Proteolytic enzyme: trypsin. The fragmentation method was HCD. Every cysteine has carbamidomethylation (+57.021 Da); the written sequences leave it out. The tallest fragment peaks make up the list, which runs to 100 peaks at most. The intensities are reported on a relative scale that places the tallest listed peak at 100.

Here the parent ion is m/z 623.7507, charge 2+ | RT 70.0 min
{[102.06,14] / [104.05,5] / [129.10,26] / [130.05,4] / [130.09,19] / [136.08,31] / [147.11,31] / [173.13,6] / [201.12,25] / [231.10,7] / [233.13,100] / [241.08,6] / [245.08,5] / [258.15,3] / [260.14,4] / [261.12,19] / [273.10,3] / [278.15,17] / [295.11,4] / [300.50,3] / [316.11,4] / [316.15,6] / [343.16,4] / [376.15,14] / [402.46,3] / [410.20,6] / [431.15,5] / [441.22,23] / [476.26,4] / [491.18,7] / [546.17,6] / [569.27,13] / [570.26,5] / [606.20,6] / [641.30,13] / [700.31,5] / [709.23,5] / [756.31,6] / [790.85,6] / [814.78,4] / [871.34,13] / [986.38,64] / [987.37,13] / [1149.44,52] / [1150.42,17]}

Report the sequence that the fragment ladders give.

The precursor appears at m/z 623.7507 with charge 2+; its neutral mass is 1245.487 Da.

y series, read from the C-terminus, starting from water plus a proton (19.018):
y1 147.11: +128.09 = K
y2 278.15: +131.04 = M
y3 441.22: +163.07 = Y
y4 570.26: +129.04 = E
y5 641.30: +71.04 = A
y7 871.34: +230.04 = perhaps D + D
y8 986.38: +115.04 = D
y9 1149.44: +163.06 = Y
Between the last y ion and the whole peptide (MH+): 97.05 = P

b fragments, read from the N-terminus, starting with one proton (1.007):
b2 261.12: +260.11 = a gap that fits L/I + M(+15.99), or P + Y (order open)
b3 376.15: +115.03 = D
b4 491.18: +115.03 = D
b5 606.20: +115.02 = D

The matched peptide is PYDDDAEYMK, calculated mass 1245.486 Da.

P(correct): 99%
Identified fragments:
147.11: y1
278.15: y2
441.22: y3
570.26: y4
641.30: y5
871.34: y7
986.38: y8
1149.44: y9
261.12: b2
376.15: b3
491.18: b4
606.20: b5
129.10: y1-H2O
130.09: y1-NH3
260.14: y2-H2O
233.13: a2
295.11: int YM
316.11: int DAE
102.06: imm E
104.05: imm M
136.08: imm Y